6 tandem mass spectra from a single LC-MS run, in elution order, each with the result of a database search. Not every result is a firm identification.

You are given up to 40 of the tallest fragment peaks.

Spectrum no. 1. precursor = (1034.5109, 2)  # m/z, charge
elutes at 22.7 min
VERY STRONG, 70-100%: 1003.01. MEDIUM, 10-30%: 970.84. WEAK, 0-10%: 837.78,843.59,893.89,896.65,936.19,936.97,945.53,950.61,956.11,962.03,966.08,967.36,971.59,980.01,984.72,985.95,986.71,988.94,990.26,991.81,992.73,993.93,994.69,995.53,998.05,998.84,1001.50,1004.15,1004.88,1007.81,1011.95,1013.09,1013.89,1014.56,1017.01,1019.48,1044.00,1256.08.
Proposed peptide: [+229.1629]-ALIAEHQTFM[+15.9949]EEM[+15.9949]TR (about even)
Identified fragments: none made

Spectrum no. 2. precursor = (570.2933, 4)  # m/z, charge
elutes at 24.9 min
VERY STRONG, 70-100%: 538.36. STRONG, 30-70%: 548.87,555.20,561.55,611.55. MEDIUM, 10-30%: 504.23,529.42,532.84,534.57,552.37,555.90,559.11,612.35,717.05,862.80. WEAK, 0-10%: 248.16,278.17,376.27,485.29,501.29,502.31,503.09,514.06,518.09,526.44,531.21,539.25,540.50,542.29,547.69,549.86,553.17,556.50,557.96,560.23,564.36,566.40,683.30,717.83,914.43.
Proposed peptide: [+229.1629]-EGPHYTPPIPNYQPPEGR (highly likely)
Share of listed intensity explained: 27%
Identified fragments: y5 = 555.20, y5^2+ = 278.17, y6 +Q = 683.30, y9^2+ +PNY = 529.42, b6 = 914.43, b9^2+ +PPI = 611.55, b11^2+ +PN = 717.05, b13^2+ +YQ = 862.80, a3 = 485.29

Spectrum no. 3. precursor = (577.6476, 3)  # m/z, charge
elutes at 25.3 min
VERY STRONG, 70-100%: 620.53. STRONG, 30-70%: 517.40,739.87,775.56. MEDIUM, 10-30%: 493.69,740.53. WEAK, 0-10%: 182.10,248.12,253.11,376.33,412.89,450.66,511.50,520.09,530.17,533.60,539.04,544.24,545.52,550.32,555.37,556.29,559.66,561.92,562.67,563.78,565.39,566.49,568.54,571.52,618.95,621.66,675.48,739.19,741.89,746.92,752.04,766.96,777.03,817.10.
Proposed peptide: [+229.1629]-K[+229.1629]LM[+15.9949]M[+15.9949]NQLEAY (highly likely)
Share of listed intensity explained: 36%
Identified fragments: y1 +Y = 182.10, y2 +A = 253.11, b6^2+ = 618.95, b7^2+ +L = 675.48, b8^2+ +E = 739.87, b9^2+ +A = 775.56

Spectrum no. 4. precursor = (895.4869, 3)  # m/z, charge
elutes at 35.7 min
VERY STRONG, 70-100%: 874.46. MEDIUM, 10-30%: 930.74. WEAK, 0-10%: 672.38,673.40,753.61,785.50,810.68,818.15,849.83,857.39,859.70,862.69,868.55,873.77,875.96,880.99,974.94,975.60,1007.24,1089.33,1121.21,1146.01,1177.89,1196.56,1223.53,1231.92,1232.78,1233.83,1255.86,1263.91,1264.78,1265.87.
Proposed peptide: [+229.1629]-TILDANEEFK[+229.1629]SM[+15.9949]SGTIQLGR (highly likely)
Share of listed intensity explained: 8%
Identified fragments: y16^2+ = 1007.24, b4 = 672.38, b10^2+ = 810.68, b4 M+1 = 673.40

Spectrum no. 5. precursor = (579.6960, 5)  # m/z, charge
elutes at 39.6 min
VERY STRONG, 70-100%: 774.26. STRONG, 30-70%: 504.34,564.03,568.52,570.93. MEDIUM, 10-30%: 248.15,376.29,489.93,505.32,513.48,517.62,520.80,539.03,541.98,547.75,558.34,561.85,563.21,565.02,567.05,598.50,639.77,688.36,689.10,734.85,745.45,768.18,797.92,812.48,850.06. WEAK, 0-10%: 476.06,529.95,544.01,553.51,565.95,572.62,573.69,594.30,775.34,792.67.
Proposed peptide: [+229.1629]-ILQEYVEHQVDDAM[+15.9949]M[+15.9949]ANAAQK[+229.1629] (highly likely)
Share of listed intensity explained: 18%
Identified fragments: y1 +K[+229.1629] = 376.29, y2 +Q = 504.34, y7^2+ = 489.93, b10^2+ = 734.85, b11^2+ +D = 792.67, b12^2+ +D = 850.06, y3-NH3 = 558.34, y2 M+1 = 505.32

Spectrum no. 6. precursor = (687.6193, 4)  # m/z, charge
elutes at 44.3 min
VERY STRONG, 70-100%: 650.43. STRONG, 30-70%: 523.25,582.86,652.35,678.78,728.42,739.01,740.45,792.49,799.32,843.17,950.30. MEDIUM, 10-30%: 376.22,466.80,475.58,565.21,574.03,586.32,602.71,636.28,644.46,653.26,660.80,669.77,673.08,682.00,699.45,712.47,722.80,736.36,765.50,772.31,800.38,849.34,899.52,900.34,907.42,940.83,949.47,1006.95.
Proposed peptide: [+229.1629]-STGNFLTLTQAIDK[+229.1629]FSADGM[+15.9949]R (almost certain)
Share of listed intensity explained: 46%
Identified fragments: y5 = 565.21, y6 +S = 652.35, y7 +F = 799.32, y9^2+ +DK[+229.1629] = 636.28, y11^2+ +AI = 728.42, y12^2+ +Q = 792.49, y13^2+ +T = 843.17, y14^2+ +L = 899.52, y16^2+ +LT = 1006.95, b5 = 736.36, b6 +L = 849.34, b12^2+ = 739.01, y15^2+ or b7 = 950.30, y6 M+1 = 653.26, y7 M+1 = 800.38

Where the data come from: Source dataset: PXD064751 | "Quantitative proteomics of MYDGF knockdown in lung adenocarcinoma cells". Sample source (organism): Homo sapiens. Protein in TEABC, TCEP reduction, MMTS alkylation, trypsin digestion, TMT 6-plex labelling and pooling; SCX fractionation then nano reversed-phase C18 LC-MS/MS on an Orbitrap Fusion Lumos. The peptides result from digestion with trypsin. Tandem mass spectra were obtained on Orbitrap Fusion Lumos by means of CID fragmentation. MS2 resolution: low (0.5 m/z tolerance).